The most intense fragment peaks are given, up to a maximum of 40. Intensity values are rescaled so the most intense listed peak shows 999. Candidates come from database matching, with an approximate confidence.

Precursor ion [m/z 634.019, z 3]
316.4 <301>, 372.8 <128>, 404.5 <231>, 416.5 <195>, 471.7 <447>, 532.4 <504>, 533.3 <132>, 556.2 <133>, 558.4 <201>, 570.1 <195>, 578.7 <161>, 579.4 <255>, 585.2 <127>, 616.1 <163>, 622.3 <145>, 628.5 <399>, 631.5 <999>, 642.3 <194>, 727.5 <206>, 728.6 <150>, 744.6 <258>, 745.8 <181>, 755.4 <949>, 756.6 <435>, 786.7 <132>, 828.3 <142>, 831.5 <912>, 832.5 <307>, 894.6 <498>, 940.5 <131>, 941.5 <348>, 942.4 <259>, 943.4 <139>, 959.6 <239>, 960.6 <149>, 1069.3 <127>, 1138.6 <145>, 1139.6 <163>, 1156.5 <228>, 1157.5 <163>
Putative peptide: [Acetyl]-ADTVRGIWQSIVQTKR
Conf.: confident, 99%
PTMs: acetylation on the N-terminus | Backbone bonds with an ion: 9 of 15 | From protein: ATP synthase subunit e, mitochondrial (CELE_F44E5.1, Q9XU97) | Organism: Caenorhabditis elegans | Observed mass: 1899.035 Da | Order taken from the database: A1-D2, T3-R5, Q13-R16
Identified fragments: 316.4 -> y_5(2+) | 372.8 -> y_6(2+) | 416.5 -> y_7(2+) | 471.7 -> b_8(2+) | 532.4 -> y_4 | 533.3 -> y_4 M+1 | 558.4 -> y_14(3+) | 578.7 -> b_10(2+) | 585.2 -> b_5 | 631.5 -> y_5 | 642.3 -> b_6 | 744.6 -> y_6 | 755.4 -> b_7 | 756.6 -> b_7 M+1 | 831.5 -> y_7 | 832.5 -> y_7 M+1 | 941.5 -> b_8 | 942.4 -> b_8 M+1 | 959.6 -> y_8 | 960.6 -> y_8 M+1 | 1138.6 -> b_10-H2O | 1139.6 -> b_10-NH3 | 1156.5 -> b_10 | 1157.5 -> b_10 M+1

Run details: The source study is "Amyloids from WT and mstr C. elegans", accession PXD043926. Sample: Caenorhabditis elegans. The study profiles the amyloid proteome of Caenorhabditis elegans, comparing wild-type (N2) worms with an mstr strain. Amyloids were enriched from young adult worms and analysed by bottom-up proteomics. Recorded for this sample: strain: N2; genotype: wild type; material: whole worms; time: young adult; extract: amyloid enrichment (water-recovered, NaCl-precipitated insoluble fraction). The digestion used trypsin. Instrument = Orbitrap Fusion Lumos; fragmentation = HCD. Fragment tolerance: 0.5 m/z.